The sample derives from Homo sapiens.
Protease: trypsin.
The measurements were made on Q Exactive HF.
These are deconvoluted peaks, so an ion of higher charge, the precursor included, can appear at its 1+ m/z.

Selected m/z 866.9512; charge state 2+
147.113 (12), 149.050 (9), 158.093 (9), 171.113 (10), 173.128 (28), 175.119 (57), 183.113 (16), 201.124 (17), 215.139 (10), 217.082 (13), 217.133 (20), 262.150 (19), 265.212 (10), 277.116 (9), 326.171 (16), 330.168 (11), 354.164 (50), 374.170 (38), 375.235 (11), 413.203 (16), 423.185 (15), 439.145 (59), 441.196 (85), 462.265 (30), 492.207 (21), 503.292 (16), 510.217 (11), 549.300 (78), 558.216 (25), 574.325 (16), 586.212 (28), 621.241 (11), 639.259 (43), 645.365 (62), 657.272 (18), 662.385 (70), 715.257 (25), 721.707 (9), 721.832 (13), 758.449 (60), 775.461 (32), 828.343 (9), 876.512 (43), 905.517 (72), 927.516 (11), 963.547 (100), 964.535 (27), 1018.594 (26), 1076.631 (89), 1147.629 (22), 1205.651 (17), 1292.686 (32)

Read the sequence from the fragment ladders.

The precursor at m/z 866.9512, charge 2+, has a neutral mass of 1731.888 Da.

y ladder, read from the C-terminal end, beginning with water plus a proton (19.018):
y1 175.119: +156.101 = R
y2 262.150: +87.031 = S
y3 375.235: +113.085 = L/I
y4 462.265: +87.030 = S
y5 549.300: +87.035 = S
y6 662.385: +113.085 = L/I
y7 775.461: +113.076 = L/I
y8 876.512: +101.051 = T
y9 963.547: +87.035 = S
y10 1076.631: +113.084 = L/I
Difference between MH+ and the last y ion: 656.26 = a stretch that the mass alone does not identify

Stepping through the b ions from the N-terminus, beginning from a proton (1.007):
b 354.164: +353.157 = a stretch that the mass alone does not identify
b 441.196: +87.032 = S
b 657.272: +216.076 = maybe C + L/I, or D + T, or E + S; order not shown

Result: <353.157>S<216.076>LSTLLSSLSR, incomplete where a mass is shown. L = Leu or Ile.

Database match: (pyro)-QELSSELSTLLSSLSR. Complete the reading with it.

- (pyro)-QEL: calculated 353.159, observed 353.157
- SE: calculated 216.075, observed 216.076
Whole peptide: calculated 1731.889 Da, measured 1731.888.

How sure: 0.99
Ions assigned: y1 175.119, y2 262.150, y3 375.235, y4 462.265, y5 549.300, y6 662.385, y7 775.461, y8 876.512, y9 963.547, y10 1076.631, y11 1205.651, y12 1292.686, b3 354.164, b4 441.196, b6 657.272, y1-NH3 158.093, y6-NH3 645.365, y7-NH3 758.449, b4-H2O 423.185, b5-H2O 510.217, b6-H2O 639.259, a3 326.171, a4 413.203, internal-LS-CO 173.128, internal-LS-H2O 183.113, internal-LS 201.124, internal-TL 215.139, internal-SE 217.082, internal-ELS 330.168